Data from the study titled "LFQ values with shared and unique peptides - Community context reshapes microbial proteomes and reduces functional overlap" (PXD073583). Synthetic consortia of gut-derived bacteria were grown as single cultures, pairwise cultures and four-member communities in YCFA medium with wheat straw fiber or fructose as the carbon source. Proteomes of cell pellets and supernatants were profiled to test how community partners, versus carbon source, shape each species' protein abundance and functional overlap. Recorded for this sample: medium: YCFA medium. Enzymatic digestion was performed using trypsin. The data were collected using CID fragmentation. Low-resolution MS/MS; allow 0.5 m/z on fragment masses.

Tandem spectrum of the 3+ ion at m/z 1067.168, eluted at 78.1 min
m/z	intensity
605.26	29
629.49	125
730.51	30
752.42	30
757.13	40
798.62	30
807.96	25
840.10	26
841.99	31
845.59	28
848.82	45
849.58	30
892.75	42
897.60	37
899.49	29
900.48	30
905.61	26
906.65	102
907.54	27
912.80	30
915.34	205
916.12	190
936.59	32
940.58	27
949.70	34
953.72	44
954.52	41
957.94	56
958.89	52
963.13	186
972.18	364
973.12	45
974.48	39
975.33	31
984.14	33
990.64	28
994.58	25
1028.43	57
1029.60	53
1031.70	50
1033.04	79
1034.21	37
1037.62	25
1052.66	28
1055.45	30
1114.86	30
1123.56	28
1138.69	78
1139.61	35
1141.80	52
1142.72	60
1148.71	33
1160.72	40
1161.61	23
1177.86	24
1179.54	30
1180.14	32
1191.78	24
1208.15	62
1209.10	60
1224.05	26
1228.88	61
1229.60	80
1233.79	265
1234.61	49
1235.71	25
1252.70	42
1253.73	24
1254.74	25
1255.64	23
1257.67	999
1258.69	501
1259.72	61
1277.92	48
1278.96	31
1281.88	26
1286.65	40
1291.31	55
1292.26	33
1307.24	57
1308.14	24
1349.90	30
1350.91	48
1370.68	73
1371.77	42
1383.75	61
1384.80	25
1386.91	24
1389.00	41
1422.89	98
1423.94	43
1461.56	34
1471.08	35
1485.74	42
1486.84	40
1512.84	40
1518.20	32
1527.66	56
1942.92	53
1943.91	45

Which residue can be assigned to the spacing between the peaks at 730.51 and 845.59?
Gap of 115.08 observed, consistent with residue mass 115.03 for aspartate (D).

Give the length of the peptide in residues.
28 residues long.

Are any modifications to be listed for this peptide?
No, nothing to report.

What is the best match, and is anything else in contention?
{"LADEPHELFAEMETTDLPEDADLDELIK": "99%"}

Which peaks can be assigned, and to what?
730.51 is y6 | 845.59 is y7 | 1160.72 is y10 | 1257.67 is y11 | 629.49 is y11(2+) | 1370.68 is y12 | 1485.74 is y13 | 974.48 is y17(2+) | 1052.66 is b9 | 1123.56 is b10 | 1252.70 is b11 | 1383.75 is b12 | 915.34 is b16(2+) | 1942.92 is b17 | 972.18 is b17(2+) | 906.65 is b16-H2O(2+) | 963.13 is b17-H2O(2+) | 1161.61 is y10 M+1 | 1253.73 is b11 M+1 | 1258.69 is y11 M+1 | 1371.77 is y12 M+1 | 1384.80 is b12 M+1 | 1486.84 is y13 M+1 | 1943.91 is b17 M+1

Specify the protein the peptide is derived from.
TldD protein (SAMN02745229_00647, A0A1M5TXM7, Butyrivibrio fibrisolvens), residues 116 to 143.

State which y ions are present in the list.
y6, y7, y10, y11, y12, y13 and y17.